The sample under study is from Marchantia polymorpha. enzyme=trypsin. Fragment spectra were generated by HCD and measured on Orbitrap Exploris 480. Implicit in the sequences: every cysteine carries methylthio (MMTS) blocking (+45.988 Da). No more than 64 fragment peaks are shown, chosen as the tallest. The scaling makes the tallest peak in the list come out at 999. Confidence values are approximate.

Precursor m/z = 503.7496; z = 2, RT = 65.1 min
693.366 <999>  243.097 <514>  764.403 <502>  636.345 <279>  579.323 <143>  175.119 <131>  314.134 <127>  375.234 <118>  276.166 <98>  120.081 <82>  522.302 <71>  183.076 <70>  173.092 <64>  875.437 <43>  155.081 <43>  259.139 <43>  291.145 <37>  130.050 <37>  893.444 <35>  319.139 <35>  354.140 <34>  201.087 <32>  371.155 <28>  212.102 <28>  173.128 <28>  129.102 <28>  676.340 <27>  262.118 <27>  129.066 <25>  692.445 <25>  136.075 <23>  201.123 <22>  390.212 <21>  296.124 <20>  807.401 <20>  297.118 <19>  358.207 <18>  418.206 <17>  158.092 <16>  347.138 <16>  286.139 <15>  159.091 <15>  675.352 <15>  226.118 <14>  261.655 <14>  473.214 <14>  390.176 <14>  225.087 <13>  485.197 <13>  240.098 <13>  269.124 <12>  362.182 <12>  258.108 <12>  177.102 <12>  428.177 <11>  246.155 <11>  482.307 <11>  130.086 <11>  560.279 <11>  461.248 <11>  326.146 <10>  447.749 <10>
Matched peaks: {"120.081": "immonium F", "129.066": "AG internal", "158.092": "y1-17", "173.092": "EA-28 internal", "173.128": "VT-28 internal", "175.119": "y1", "183.076": "EA-18 internal", "201.087": "EA internal", "201.123": "VT internal", "225.087": "b2-18", "240.098": "EAG-18 internal", "243.097": "b2", "258.108": "EAG internal", "259.139": "y2-17", "262.118": "GGF internal", "276.166": "y2", "286.139": "a3", "296.124": "b3-18", "314.134": "b3", "319.139": "GGGF internal", "358.207": "y3-17", "371.155": "b4", "375.234": "y3", "428.177": "b5", "485.197": "b6", "522.302": "y4", "579.323": "y5", "636.345": "y6", "675.352": "y7-18", "676.340": "y7-17", "693.366": "y7", "764.403": "y8", "875.437": "y9-18", "893.444": "y9"}
Match: (ac)-AEAGGGFVTR, probability 99%
Modified residues: acetylation on the N-terminus | Theoretical neutral mass: 1005.4880 Da | Precursor mass error: -3.3 ppm | Matched intensity: 87% | Neutral mass: 1005.485 Da | Order not fixed by the main ion series: none